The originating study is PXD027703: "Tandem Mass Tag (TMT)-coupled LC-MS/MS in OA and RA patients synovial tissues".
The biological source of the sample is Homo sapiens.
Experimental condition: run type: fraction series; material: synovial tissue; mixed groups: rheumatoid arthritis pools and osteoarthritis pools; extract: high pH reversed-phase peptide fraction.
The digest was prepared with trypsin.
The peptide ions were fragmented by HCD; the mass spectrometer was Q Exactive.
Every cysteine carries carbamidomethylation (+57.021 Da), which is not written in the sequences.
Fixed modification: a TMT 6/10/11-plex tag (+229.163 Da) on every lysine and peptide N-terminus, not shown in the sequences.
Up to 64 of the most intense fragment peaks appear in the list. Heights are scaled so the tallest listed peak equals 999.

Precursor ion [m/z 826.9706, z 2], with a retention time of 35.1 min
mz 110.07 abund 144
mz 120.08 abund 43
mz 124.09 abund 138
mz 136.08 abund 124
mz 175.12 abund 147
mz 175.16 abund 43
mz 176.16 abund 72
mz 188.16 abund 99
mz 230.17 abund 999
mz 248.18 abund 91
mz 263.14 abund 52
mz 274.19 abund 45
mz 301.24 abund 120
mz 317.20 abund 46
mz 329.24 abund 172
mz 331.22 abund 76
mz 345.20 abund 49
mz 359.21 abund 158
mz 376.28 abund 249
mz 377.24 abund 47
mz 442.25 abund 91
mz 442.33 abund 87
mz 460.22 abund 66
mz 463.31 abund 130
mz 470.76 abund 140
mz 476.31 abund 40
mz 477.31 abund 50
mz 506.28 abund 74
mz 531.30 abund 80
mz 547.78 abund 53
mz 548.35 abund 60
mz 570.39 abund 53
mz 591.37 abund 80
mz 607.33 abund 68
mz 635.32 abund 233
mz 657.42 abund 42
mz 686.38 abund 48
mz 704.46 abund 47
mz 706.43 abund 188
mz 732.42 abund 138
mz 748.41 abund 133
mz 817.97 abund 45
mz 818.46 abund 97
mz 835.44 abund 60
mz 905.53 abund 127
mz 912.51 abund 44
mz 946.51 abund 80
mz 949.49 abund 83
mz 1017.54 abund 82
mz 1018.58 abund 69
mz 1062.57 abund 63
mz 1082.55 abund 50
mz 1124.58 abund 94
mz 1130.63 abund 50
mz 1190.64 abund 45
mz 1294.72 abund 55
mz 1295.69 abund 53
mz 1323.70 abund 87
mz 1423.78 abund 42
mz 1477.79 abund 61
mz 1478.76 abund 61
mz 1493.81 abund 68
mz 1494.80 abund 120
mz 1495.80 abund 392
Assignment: EFEISNLQSK
Probability: 99%
Modifications: only the fixed ones
Molecular formula: C68[13C]8H123N15[15N]2O23
Mass error: +4.8 ppm
Explained intensity: 43%
Observed mass: 1651.927 Da
Residues the ladder does not order: none
What each peak is:
mz,ion
120.08,F immonium
230.17,whole tag
331.22,a1+
359.21,b1+
376.28,y1+
463.31,y2+
506.28,b2+
591.37,y3+
607.33,a3+
635.32,b3+
704.46,y4+
748.41,b4+
817.97,parent-H2O++
818.46,parent-NH3++
835.44,b5+
905.53,y6+
949.49,b6+
1062.57,b7+
1130.63,y8-NH3+
1190.64,b8+
1294.72,y9+